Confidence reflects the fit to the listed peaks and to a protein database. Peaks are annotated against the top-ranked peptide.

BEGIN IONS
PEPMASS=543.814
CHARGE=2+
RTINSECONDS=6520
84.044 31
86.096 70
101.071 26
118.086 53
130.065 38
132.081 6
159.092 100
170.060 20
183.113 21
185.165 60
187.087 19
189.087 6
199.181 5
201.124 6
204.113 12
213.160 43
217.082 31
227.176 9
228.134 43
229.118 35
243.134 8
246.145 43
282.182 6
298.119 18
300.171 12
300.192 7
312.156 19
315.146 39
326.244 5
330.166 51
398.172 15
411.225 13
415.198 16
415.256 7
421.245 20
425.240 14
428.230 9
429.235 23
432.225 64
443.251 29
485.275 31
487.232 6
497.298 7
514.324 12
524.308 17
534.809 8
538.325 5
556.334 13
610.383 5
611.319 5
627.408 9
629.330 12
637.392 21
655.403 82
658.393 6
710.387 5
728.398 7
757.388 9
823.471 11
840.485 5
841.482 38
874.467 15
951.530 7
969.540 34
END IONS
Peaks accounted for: 159.092 is imm(W), 655.403 is b6, 86.096 is imm(L/I), 432.225 is y3, 185.165 is a2, 118.086 is y1, 330.166 is LSE internal, 228.134 is y2-H2O, 246.145 is y2, 213.160 is b2, 315.146 is WQ internal, 841.482 is b7, 229.118 is y2-NH3, 969.540 is b8, 217.082 is SE internal, 84.044 is imm(E-H2O), 443.251 is LSEL internal, 101.071 is imm(Q), 429.235 is b4, 183.113 is LS-H2O internal, 637.392 is b6-H2O, 312.156 is LSE-H2O internal, 524.308 is b5-H2O, 415.198 is y3-NH3, 874.467 is y7, 411.225 is b4-H2O, 300.171 is LW internal, 823.471 is b7-H2O, 428.230 is LWQ internal, 627.408 is a6, 227.176 is LL internal, 243.134 is EL internal, 534.809 is p-H2O++, 300.192 is b3, 951.530 is b8-H2O, 658.393 is y5, 201.124 is LS internal, 189.087 is SE-CO internal, 282.182 is b3-H2O, 199.181 is LL-CO internal
Leading candidate: VLSELLWQV
Certainty: firm
PTMs: none | Molecular formula: C52H83N11O14 | Theoretical neutral mass: 1085.6121 Da | Explained intensity: 79% | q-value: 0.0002 | Residues the ladder does not order: V1-L2

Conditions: Taxon: Homo sapiens. Experimental condition: run type: fraction series; strain: SK-N-MC expressing HLA-A*02:01; material: cells; health: Ewing sarcoma; treatment: interferon gamma; dose: 100 IU/mL; time: 24 h; extract: HLA class I peptides (bb7.2 immunoprecipitation); fraction: 9. Enzyme field: none; sample not digested. Fragmentation by HCD; spectra measured on Orbitrap Fusion.